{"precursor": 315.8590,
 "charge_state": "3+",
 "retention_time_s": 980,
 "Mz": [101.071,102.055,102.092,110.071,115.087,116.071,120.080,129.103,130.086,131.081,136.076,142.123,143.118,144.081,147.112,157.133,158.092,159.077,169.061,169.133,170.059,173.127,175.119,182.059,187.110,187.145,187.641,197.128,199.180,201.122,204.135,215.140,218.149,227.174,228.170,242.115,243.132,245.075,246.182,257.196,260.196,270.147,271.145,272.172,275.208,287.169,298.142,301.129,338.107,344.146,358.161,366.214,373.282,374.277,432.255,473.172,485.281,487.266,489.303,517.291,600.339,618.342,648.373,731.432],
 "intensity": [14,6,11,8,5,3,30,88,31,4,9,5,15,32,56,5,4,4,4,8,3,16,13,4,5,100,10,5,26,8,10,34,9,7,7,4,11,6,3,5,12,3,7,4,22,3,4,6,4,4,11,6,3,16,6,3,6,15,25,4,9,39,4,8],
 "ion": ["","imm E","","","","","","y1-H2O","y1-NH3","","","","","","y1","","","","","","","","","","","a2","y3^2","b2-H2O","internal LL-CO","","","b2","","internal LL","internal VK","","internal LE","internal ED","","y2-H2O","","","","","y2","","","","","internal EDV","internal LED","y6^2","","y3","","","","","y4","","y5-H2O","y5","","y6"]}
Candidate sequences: {"TLLEDVKK": "almost certain"}
Explained intensity: 62%
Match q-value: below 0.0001
Neutral mass: 944.555 Da

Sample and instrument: The sample was obtained from Arabidopsis thaliana. Percoll-gradient nuclei isolation from seedlings; nuclear proteins stacked in SDS-PAGE gel, in-gel trypsin digestion; nanoAcquity nanoLC coupled to Q Exactive Plus, data-dependent acquisition, label-free XIC quantification (Proline). Experimental condition: strain: Col-0; material: seedling nuclei; time: 15-day-old seedlings; medium: MS medium with 1% sucrose; extract: nuclear protein extract. Peptides were produced with trypsin as the protease. MS/MS acquired on Q Exactive Plus.